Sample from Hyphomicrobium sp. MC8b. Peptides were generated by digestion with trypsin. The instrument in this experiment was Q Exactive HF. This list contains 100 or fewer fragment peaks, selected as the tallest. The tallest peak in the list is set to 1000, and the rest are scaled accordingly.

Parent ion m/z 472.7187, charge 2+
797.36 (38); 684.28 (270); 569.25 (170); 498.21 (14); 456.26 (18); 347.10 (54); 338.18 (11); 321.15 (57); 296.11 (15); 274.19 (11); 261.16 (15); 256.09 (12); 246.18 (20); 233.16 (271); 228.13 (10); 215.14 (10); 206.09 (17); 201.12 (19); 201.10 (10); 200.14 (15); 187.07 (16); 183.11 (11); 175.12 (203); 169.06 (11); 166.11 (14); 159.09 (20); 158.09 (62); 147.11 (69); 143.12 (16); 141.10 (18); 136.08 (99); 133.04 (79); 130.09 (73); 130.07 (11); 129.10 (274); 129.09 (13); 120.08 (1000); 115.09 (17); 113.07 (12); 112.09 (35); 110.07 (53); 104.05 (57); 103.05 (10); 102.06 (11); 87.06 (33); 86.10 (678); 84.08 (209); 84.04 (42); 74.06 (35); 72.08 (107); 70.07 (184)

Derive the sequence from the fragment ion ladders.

Precursor record: m/z 472.7187 | charge 2+ | neutral mass 943.423 Da.

y series, C-terminal end first, starting from the mass of water plus a proton (19.018):
y1 175.12: +156.10 = R
y2 338.18: +163.06 = Y
y3 498.21: +160.03 = C(+57.02)
y4 569.25: +71.04 = A
y5 684.28: +115.03 = D
y6 797.36: +113.08 = L/I
MH+ - last y ion: 147.07 = F

The matched peptide is FLDAC[Carbamidomethyl]YR, calculated mass 943.422 Da. Note that the steps do not separate L from I.

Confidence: near certain, 99%
Assigned peaks:
175.12: y1
338.18: y2
498.21: y3
569.25: y4
684.28: y5
797.36: y6
261.16: b2
158.09: y1-NH3
321.15: y2-NH3
233.16: a2
187.07: internal DA
347.10: internal DAC[Carbamidomethyl]
86.10: immonium L/I
112.09: immonium R-NH3
120.08: immonium F
133.04: immonium C(cam)
136.08: immonium Y